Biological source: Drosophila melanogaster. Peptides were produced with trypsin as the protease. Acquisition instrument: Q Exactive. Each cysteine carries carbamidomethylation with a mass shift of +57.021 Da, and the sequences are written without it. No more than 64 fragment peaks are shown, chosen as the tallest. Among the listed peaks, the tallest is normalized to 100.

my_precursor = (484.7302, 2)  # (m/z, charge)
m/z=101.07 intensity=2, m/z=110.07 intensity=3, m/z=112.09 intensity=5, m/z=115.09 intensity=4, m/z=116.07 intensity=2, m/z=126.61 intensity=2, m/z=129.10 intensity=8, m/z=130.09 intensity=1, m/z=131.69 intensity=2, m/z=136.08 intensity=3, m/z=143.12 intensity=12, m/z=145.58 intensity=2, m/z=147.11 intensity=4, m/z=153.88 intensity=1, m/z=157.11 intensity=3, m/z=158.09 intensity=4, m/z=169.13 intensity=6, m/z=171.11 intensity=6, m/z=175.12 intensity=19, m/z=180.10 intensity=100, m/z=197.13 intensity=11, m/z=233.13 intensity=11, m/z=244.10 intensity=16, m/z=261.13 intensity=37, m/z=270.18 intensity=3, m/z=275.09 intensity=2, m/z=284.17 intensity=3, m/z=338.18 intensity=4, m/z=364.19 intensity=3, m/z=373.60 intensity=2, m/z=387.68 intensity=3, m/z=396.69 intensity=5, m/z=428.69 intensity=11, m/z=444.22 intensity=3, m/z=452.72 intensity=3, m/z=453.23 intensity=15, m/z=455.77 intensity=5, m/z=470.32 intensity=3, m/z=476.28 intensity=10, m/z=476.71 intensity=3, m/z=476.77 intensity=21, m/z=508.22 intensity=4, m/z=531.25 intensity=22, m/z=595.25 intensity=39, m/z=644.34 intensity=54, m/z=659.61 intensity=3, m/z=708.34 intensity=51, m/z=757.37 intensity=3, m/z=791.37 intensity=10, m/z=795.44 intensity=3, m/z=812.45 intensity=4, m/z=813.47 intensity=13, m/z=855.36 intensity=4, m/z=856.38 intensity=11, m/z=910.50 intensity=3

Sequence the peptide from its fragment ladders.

With a charge of 2+, the precursor at m/z 484.7302 amounts to 967.446 Da as a neutral molecule.

Reading from the C-terminal end, the y series starts at water plus a proton (19.018):
y1 175.12: +156.10 = R
y? 508.22: +333.10 = a gap (could be M(+15.99) + W, in either order)
y? 595.25: +87.03 = S
y? 708.34: +113.09 = L/I
y? 855.36: +147.02 = M(+15.99)
From the end of the y ladder to the whole peptide (MH+): 113.09 = L/I

Sequence with mass gaps: LM[Oxidation]LS(333.10 Da)R. L = Leu or Ile.

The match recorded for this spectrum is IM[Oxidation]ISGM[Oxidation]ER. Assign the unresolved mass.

333.10: GM[Oxidation]E, 333.099 by calculation
Peptide mass: 967.447 Da (calculated).

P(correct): 0.99
Fragment annotation:
| m/z | ion |
|---|---|
| 175.12 | y1 |
| 508.22 | y4 |
| 595.25 | y5 |
| 708.34 | y6 |
| 855.36 | y7 |
| 261.13 | b2 |
| 157.11 | y1-H2O |
| 158.09 | y1-NH3 |
| 444.22 | y4-CH4SO |
| 531.25 | y5-CH4SO |
| 644.34 | y6-CH4SO |
| 791.37 | y7-CH4SO |
| 197.13 | b2-CH4SO |
| 233.13 | a2 |
| 112.09 | immonium R-NH3 |